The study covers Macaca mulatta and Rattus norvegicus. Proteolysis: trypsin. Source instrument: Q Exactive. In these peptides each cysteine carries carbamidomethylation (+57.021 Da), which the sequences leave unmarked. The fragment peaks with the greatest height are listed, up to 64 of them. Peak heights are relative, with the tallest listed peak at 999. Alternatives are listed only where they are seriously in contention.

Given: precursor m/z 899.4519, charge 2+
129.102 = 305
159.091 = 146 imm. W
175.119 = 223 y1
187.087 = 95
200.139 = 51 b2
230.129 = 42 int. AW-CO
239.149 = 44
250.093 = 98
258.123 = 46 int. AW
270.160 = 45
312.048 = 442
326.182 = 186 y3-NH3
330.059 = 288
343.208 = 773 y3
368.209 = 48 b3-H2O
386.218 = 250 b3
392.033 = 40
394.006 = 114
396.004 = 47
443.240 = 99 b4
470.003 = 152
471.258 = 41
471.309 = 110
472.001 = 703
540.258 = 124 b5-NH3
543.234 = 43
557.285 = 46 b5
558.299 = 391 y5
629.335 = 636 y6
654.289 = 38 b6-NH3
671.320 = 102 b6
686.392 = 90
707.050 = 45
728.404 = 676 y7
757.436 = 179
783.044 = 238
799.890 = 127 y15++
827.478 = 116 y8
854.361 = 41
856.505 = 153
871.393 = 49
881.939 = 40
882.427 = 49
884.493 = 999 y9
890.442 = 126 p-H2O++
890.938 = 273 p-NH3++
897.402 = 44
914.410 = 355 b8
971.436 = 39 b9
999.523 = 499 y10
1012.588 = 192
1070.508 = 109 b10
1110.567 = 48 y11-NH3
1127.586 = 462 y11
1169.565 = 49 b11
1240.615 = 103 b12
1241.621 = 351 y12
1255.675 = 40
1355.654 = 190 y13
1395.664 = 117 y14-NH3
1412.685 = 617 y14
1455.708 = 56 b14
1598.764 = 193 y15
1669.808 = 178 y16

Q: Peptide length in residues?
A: Its length is 17 residues.

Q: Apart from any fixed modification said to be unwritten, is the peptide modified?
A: No.

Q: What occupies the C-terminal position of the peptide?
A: That is arginine (R).

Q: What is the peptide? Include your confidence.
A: KAWGNNQDGVVASQPAR (0.99)

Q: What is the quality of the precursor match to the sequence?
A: The error is -1.4 ppm relative to the theoretical m/z of 899.4532.

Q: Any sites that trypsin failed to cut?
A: The peptide has 1, after K1.

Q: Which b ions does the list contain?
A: b2, b3, b4, b5, b6, b8, b9, b10, b11, b12 and b14.

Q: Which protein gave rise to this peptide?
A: Synaptosomal-associated protein 25 (SNAP25, P60877, Macaca mulatta), residues 103 to 119; the same sequence is also encoded elsewhere (other genes: 1).